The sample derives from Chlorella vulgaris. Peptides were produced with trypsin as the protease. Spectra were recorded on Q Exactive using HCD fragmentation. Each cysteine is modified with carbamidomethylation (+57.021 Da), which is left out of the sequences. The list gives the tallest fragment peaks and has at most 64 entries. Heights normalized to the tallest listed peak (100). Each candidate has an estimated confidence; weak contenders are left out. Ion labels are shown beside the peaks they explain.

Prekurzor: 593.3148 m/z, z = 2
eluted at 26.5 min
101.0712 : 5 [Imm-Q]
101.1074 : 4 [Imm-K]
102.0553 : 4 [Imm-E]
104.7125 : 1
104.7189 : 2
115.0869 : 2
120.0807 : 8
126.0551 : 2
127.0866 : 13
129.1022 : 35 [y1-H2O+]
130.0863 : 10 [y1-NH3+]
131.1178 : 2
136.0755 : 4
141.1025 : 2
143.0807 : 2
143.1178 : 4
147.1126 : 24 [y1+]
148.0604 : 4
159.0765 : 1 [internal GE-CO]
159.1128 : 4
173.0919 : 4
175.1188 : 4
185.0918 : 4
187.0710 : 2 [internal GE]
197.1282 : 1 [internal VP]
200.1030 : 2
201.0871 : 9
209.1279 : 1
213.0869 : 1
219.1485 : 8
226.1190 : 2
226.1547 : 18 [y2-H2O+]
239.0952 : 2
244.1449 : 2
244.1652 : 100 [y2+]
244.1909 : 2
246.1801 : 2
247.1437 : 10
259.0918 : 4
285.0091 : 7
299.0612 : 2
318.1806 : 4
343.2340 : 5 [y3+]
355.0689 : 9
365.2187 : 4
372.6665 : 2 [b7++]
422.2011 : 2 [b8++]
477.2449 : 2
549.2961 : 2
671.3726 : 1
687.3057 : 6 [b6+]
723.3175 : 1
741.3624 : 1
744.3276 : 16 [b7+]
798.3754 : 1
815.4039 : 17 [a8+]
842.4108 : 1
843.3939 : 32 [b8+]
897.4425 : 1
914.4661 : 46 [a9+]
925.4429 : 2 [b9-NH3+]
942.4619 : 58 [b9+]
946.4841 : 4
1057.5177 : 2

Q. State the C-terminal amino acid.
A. Lysine, written K.

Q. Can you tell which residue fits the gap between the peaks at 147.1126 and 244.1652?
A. gap=97.0526; residue=proline (P); residue mass=97.0528

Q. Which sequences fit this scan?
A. {"REQSGEGVVPK": "98%"}

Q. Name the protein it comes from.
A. Uncharacterized protein (D9Q98_003956, A0A9D4YXY1), residues 122 to 132.

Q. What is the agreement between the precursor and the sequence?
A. A theoretical m/z of 593.3148 puts the error at +0.1 ppm.

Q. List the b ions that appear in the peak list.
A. b6, b7, b8 and b9.

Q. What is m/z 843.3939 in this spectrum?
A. What appears at m/z 843.3939 is b8+, namely the first 8 residues (REQSGEGV), charge 1+.